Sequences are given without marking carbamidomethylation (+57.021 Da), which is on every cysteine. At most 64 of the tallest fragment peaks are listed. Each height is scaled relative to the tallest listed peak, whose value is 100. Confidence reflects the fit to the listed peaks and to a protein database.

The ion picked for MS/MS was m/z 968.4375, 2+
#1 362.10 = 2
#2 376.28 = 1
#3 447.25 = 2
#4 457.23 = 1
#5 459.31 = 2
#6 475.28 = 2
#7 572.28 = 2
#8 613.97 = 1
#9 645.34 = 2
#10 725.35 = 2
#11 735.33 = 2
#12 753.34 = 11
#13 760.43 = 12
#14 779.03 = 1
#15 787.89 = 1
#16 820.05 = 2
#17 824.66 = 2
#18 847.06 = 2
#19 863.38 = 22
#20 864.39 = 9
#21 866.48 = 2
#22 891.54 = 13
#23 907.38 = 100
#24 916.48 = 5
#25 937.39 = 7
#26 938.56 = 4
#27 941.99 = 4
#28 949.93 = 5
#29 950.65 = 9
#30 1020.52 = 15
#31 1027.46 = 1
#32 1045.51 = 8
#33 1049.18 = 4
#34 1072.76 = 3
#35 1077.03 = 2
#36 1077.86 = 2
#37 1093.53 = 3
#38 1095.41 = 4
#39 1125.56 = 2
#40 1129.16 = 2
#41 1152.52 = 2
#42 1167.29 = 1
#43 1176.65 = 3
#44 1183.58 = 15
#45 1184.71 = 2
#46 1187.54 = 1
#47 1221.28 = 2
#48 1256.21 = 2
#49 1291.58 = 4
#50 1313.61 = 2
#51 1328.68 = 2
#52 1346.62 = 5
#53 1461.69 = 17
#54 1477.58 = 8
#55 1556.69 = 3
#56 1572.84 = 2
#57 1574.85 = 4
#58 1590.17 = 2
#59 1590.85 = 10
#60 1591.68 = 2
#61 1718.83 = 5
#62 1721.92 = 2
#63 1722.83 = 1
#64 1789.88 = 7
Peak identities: 459.31: y4, 760.43: y7, 891.54: y8, 1020.52: y9, 1183.58: y10, 1346.62: y11, 1461.69: y12, 1574.85: y13, 475.28: b4, 753.34: b6, 916.48: b7, 1045.51: b8, 1176.65: b9, 1291.58: b10, 1477.58: b12, 1590.85: b13, 1718.83: b14, 1789.88: b15, 1328.68: y11-H2O, 1556.69: y13-H2O, 572.28: b5-H2O, 735.33: b6-H2O, 1027.46: b8-H2O, 1184.71: y10 13C, 1591.68: b13 13C
Suggested sequence: (ac)-TAFIDYYEMDDALQAK
Certainty: 80%
Observed mass: 1934.860 Da

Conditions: Origin (species): Arabidopsis thaliana. Digestion was done with trypsin. Mass spectrometer: LTQ Orbitrap Velos. Fragment tolerance: 0.5 m/z.